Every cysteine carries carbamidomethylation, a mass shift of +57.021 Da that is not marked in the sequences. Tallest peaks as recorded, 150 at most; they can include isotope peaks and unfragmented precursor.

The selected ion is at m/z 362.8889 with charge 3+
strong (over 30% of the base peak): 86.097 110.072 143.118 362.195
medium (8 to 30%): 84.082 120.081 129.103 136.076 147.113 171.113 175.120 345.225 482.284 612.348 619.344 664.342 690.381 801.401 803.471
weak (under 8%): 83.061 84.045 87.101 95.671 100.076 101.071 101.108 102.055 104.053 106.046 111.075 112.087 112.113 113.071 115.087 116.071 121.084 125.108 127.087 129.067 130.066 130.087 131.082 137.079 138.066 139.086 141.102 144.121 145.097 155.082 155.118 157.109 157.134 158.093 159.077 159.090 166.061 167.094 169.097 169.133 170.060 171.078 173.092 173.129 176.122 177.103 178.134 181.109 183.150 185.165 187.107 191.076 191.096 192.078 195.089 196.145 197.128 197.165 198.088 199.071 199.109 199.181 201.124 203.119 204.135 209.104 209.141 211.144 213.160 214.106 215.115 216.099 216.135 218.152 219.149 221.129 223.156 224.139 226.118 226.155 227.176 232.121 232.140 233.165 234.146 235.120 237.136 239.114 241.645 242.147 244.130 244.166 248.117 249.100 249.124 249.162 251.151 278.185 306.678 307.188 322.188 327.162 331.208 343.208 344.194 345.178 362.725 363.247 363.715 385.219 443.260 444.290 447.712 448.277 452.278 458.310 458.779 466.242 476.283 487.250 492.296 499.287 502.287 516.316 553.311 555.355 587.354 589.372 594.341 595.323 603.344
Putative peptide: GLLLAHHLGR (0.99)
Modifications: none
Backbone bonds with an ion: 8 of 9
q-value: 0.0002
Precursor neutral mass: 1085.645 Da
Fragment assignments: [(175.120, "y1"), (232.140, "y2"), (345.225, "y3"), (482.284, "y4"), (241.645, "y4++"), (619.344, "y5"), (690.381, "y6"), (803.471, "y7"), (458.779, "y8++"), (171.113, "b2"), (157.109, "y1-H2O"), (158.093, "y1-NH3"), (215.115, "y2-NH3"), (143.118, "a2"), (181.109, "int. AH-CO"), (199.181, "int. LL-CO"), (209.104, "int. AH"), (223.156, "int. HL-CO"), (227.176, "int. LL"), (251.151, "int. HL"), (322.188, "int. LAH"), (86.097, "imm L/I"), (110.072, "imm H"), (112.087, "imm R-NH3"), (87.101, "imm L/I isotope"), (111.075, "imm H isotope"), (144.121, "a2 isotope"), (176.122, "y1 isotope"), (242.147, "y4++ isotope")]

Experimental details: Source organism: Streptomyces rimosus subsp. rimosus. The sample: material: cells. Protease: trypsin. Instrument: Q Exactive HF. The software merged each recognised isotope cluster into one peak at charge 1.